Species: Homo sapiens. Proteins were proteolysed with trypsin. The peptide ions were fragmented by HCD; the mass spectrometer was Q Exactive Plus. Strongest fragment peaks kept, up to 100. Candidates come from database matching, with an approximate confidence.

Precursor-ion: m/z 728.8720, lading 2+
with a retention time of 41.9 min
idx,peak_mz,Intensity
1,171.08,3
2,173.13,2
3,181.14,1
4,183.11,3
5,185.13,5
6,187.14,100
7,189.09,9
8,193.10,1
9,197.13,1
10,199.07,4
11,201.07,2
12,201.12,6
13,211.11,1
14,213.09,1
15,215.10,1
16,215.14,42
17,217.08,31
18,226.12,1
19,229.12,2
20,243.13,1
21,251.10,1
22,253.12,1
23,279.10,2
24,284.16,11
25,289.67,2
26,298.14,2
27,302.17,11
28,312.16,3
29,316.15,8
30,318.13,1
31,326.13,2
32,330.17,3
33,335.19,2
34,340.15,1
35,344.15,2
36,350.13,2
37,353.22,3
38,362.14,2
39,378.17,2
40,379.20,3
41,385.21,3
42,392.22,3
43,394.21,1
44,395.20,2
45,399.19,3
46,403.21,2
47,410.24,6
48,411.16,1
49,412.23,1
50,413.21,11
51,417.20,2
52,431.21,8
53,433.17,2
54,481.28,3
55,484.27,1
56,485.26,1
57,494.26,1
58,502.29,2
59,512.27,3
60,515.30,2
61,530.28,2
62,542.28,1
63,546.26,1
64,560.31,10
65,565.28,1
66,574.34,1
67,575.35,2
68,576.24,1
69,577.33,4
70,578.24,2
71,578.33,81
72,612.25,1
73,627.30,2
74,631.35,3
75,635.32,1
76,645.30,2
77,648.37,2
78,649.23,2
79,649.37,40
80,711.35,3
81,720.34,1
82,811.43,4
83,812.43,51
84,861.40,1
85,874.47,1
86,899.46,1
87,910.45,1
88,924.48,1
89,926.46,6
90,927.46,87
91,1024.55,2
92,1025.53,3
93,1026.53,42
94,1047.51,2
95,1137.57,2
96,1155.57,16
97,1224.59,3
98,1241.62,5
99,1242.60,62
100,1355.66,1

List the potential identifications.
TLSEVDYAPAGPAR(+10.01) (0.99)

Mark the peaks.
187.14: a2, 927.46: y9, 578.33: y6, 1242.60: y12, 812.43: y8, 215.14: b2, 1026.53: y10, 649.37: y7, 217.08: int(SE), 1155.57: y11, 284.16: b3-H2O, 302.17: b3, 189.09: int(SE-CO), 431.21: b4, 316.15: int(SEV), 410.24: y4, 201.12: int(LS), 185.13: y1, 199.07: int(SE-H2O), 481.28: y5, 512.27: b5-H2O, 353.22: y3, 183.11: int(LS-H2O), 1224.59: y12-H2O, 312.16: int(LSE-H2O), 330.17: int(LSE), 530.28: b5, 298.14: int(SEV-H2O), 350.13: int(DYA), 279.10: int(DY), 344.15: int(EVD), 378.17: int(VDY), 645.30: b6, 627.30: b6-H2O, 173.13: int(LS-CO), 502.29: a5, 326.13: int(EVD-H2O), 1047.51: b10, 229.12: int(EV), 251.10: int(DY-CO), 215.10: int(VD), 394.21: int(PAGPA), 226.12: int(PAG), 197.13: b2-H2O, 211.11: int(EV-H2O), 861.40: b8-H2O

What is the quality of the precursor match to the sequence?
We calculate m/z 728.8689, so the error is +4.2 ppm.

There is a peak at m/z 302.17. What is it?
The peak at m/z 302.17 comes from b3, that is, the first 3 residues (TLS), charge 1+.